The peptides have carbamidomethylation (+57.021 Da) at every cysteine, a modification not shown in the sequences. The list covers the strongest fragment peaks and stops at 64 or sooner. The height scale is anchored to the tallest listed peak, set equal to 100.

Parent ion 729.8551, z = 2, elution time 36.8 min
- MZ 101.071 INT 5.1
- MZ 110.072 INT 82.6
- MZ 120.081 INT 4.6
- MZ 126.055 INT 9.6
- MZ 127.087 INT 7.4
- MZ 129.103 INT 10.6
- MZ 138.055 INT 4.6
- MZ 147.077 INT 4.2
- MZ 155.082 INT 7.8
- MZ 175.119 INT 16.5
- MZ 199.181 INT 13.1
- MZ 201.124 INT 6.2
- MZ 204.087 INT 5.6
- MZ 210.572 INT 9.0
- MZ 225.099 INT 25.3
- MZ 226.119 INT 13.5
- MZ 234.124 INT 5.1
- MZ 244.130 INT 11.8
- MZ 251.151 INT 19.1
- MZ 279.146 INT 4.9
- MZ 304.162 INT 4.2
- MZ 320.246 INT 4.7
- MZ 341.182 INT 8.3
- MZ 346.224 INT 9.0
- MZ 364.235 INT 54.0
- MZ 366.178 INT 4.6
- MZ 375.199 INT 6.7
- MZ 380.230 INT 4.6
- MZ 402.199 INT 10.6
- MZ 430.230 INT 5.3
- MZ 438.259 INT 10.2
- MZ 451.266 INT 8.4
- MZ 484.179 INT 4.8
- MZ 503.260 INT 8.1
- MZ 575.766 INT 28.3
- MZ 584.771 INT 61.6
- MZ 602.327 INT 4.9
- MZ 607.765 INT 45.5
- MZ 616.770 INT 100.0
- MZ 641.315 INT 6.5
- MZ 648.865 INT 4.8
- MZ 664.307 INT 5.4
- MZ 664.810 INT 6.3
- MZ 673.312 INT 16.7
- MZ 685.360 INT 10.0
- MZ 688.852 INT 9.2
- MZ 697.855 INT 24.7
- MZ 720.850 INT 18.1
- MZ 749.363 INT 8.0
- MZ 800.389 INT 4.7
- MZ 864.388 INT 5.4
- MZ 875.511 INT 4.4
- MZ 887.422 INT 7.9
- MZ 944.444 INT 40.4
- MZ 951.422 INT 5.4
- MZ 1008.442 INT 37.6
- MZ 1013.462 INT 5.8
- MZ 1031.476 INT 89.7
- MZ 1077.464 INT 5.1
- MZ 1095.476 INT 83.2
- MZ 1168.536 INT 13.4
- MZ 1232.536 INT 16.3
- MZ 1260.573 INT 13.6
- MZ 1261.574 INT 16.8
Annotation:
175.119: y1 +R
304.162: y2 +E
375.199: y3 +A
503.260: y4 +Q
602.327: y5 +V
749.363: y6 +M(+15.99)
864.388: y7 +D
951.422: y8 +S
1008.442: y9 +G
1095.476: y10 +S
1232.536: y11 +H
616.770: y11++
673.312: y12++ +L
364.235: b3 +ILH
451.266: b4 +S
685.360: y6-CH4SO
366.178: y6-H2O++
800.389: y7-CH4SO
887.422: y8-CH4SO
944.444: y9-CH4SO
1031.476: y10-CH4SO
1077.464: y10-H2O
1168.536: y11-CH4SO
584.771: y11-CH4SO++
607.765: y11-H2O++
641.315: y12-CH4SO++
664.307: y12-H2O++
346.224: b3-H2O
199.181: a2
697.855: precursor-CH4SO++
720.850: precursor-H2O++
225.099: int. HS
251.151: int. LH
101.071: immonium Q
110.072: immonium H
664.810: y12-H2O++ isotope
Matches:
* ILHSGSDM(+15.99)VQAER, near certain, 99%
PTMs: oxidation on M8
Chemical formula: C59H99N19O22S
Share of listed intensity explained: 79%
Bonds covered: 12 of 12
Source protein: Complement C3 (C3, P01024)
Residues: 331-343
Taxon: Homo sapiens
Neutral mass: 1457.696 Da
Order not fixed by the main ion series: none

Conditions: The sample is from Homo sapiens. The sample: material: stimulated saliva; extract: LysC and trypsin digest; method: nano-LC C18 reversed phase, Q Exactive HF, top12 DDA HCD. Fragmentation by HCD.